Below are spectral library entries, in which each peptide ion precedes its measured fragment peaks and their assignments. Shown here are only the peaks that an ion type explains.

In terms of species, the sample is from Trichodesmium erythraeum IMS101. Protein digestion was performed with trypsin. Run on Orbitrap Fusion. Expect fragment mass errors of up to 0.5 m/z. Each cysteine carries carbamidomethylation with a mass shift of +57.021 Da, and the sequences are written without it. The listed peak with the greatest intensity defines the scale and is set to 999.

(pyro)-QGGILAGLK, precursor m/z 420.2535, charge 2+
129.01 327 "y1-H2O"
147.05 443 "y1"
169.08 156 "b2"
260.18 315 "y2"
317.18 537 "y3"
339.07 144 "b4"
388.18 999 "y4"
389.18 193 "y4 iso1"
501.23 549 "y5"
552.22 68 "a7"
ID confidence: firm

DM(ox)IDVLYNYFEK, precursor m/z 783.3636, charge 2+
129.06 82 "y1-H2O"
136.04 168 "imm. Y"
147.07 127 "y1"
258.01 117 "y2-H2O"
263.00 999 "b2"
276.13 183 "y2"
358.05 81 "b3-H2O"
376.07 236 "b3"
423.13 364 "y3"
424.08 112 "y3 iso1"
491.06 415 "b4"
492.10 140 "b4 iso1"
586.19 391 "y4"
587.20 138 "y4 iso1"
683.26 96 "y5-NH3"
700.26 474 "y5"
701.16 156 "y5 iso1"
863.28 539 "y6"
864.31 163 "y6 iso1"
976.35 441 "y7"
977.37 161 "y7 iso1"
1075.48 199 "y8"
1190.45 207 "y9"
1191.51 191 "y9 iso1"
1303.54 170 "y10"
ID confidence: firm